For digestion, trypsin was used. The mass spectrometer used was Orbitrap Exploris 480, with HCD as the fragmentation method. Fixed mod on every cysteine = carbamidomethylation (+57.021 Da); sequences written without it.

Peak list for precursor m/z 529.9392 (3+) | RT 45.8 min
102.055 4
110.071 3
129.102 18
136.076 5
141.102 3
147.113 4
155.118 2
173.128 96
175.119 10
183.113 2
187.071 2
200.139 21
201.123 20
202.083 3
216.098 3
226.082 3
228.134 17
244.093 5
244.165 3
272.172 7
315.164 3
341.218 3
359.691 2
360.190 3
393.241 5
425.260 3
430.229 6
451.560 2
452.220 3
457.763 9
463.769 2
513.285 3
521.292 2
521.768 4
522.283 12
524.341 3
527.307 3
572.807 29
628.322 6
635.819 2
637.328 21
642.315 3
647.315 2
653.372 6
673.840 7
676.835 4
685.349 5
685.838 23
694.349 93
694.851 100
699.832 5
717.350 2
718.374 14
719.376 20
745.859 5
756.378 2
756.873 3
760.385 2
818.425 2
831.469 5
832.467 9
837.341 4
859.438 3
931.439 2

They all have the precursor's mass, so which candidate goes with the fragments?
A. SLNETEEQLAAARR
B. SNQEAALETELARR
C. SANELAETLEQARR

Option A.

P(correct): 0.99
Fragment ions:
- 175.119: y1
- 393.241: y7^2+
- 457.763: y8^2+
- 522.283: y9^2+
- 572.807: y10^2+
- 637.328: y11^2+
- 694.349: y12^2+
- 201.123: b2
- 315.164: b3
- 527.307: y5-NH3
- 628.322: y11-H2O^2+
- 685.349: y12-H2O^2+
- 685.838: y12-NH3^2+
- 183.113: b2-H2O
- 173.128: a2
- 200.139: int. LN-CO
- 216.098: int. NE-CO
- 226.082: int. NE-H2O
- 228.134: int. LN
- 244.093: int. NE
- 102.055: E immonium
- 694.851: y12^2+ isotope